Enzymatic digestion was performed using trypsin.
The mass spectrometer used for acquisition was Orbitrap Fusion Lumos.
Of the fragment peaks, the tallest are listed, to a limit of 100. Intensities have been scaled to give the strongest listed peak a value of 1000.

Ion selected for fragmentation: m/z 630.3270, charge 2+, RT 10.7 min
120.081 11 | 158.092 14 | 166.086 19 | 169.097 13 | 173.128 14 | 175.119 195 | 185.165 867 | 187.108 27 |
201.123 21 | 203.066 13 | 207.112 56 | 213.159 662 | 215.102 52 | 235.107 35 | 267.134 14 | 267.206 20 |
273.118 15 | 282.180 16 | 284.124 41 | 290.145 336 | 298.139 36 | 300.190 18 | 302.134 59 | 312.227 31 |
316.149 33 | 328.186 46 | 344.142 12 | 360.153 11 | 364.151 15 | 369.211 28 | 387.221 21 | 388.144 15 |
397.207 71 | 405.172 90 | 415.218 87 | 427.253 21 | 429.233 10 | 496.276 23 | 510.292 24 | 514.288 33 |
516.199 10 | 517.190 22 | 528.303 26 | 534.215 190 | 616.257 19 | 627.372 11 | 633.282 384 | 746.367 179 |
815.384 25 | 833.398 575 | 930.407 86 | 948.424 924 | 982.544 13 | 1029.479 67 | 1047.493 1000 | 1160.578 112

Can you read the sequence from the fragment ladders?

In neutral form, the 2+ precursor at m/z 630.3270 has a mass of 1258.639 Da.

y series from the C-terminal end, starting value H2O + H+ (19.018):
y1 175.119: +156.101 = R
y2 290.145: +115.026 = D
y3 405.172: +115.027 = D
y4 534.215: +129.043 = E
y5 633.282: +99.067 = V
y6 746.367: +113.085 = L/I
y7 833.398: +87.031 = S
y8 948.424: +115.026 = D
y9 1047.493: +99.069 = V
y10 1160.578: +113.085 = L/I
Beyond the last y ion, up to the whole peptide (MH+): 99.07 = V

b ladder from the N-terminus, baseline proton = 1.007:
b2 213.159: +212.152 = a gap (could be L/I + V, in either order)
b3 312.227: +99.068 = V
b4 427.253: +115.026 = D
b5 514.288: +87.035 = S
b6 627.372: +113.084 = L/I

Matched peptide: VLVDSLVEDDR. Calculated mass: 1258.640 Da. Note that the steps do not separate L from I.

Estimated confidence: confident
Explained peaks: 1047.493 (y9) | 948.424 (y8) | 185.165 (a2) | 213.159 (b2) | 833.398 (y7) | 633.282 (y5) | 290.145 (y2) | 175.119 (y1) | 534.215 (y4) | 746.367 (y6) | 1160.578 (y10) | 405.172 (y3) | 415.218 (int LVDS) | 930.407 (y8-H2O) | 1029.479 (y9-H2O) | 302.134 (int VDS) | 215.102 (int VD) | 328.186 (int LVD) | 284.124 (int VDS-H2O) | 298.139 (int DSL-H2O) | 514.288 (b5) | 316.149 (int DSL) | 312.227 (b3) | 187.108 (int VD-CO) | 815.384 (y7-H2O) | 496.276 (b5-H2O) | 517.190 (y4-NH3) | 427.253 (b4) | 201.123 (int SL) | 616.257 (y5-NH3) | 300.190 (int SLV) | 282.180 (int SLV-H2O) | 388.144 (y3-NH3) | 273.118 (y2-NH3) | 173.128 (int SL-CO) | 158.092 (y1-NH3) | 203.066 (int DS) | 344.142 (int VED) | 627.372 (b6) | 516.199 (y4-H2O) | 429.233 (int SLVE)